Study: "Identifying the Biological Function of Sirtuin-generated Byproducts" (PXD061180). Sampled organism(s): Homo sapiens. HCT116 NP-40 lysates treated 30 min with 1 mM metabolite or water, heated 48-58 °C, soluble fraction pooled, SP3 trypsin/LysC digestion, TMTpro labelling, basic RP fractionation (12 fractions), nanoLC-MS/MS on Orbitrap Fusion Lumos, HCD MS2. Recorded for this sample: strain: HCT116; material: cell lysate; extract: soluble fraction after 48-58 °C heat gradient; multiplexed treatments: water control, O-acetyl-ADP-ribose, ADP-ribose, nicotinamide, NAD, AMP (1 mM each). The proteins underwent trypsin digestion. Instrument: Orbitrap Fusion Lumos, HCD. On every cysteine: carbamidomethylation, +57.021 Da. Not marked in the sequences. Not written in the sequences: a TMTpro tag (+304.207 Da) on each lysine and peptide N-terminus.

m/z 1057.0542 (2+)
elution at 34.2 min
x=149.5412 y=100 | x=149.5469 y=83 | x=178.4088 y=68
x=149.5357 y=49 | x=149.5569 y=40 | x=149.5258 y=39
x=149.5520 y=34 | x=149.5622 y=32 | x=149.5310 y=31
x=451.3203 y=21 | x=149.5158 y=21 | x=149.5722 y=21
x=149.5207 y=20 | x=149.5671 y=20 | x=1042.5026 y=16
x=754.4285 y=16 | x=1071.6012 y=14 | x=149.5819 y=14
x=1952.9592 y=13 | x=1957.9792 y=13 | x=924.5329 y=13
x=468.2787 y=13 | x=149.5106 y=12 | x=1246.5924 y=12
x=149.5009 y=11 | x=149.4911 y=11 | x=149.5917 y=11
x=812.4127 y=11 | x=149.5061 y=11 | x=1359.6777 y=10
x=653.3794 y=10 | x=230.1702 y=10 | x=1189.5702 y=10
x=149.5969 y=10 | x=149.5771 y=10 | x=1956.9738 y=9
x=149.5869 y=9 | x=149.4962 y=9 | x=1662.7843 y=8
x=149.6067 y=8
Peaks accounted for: 451.3203 is y1; 468.2787 is b1; 653.3794 is y3; 754.4285 is y4; 812.4127 is b4; 924.5329 is y6; 1042.5026 is b6; 1071.6012 is y7; 1189.5702 is b7; 1246.5924 is b8; 1359.6777 is b9; 1662.7843 is b12
Sequence: YSEQTEFGITSDK (0.99)
Chemical formula: C81[13C]14H147N17[15N]4O32 | Intensity explained: 18% | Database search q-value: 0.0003 | Source protein: Inhibitor of nuclear factor kappa-B kinase subunit beta (IKBKB, O14920) | Order not fixed by the main ion series: S2-Q4, T5-E6, S11-D12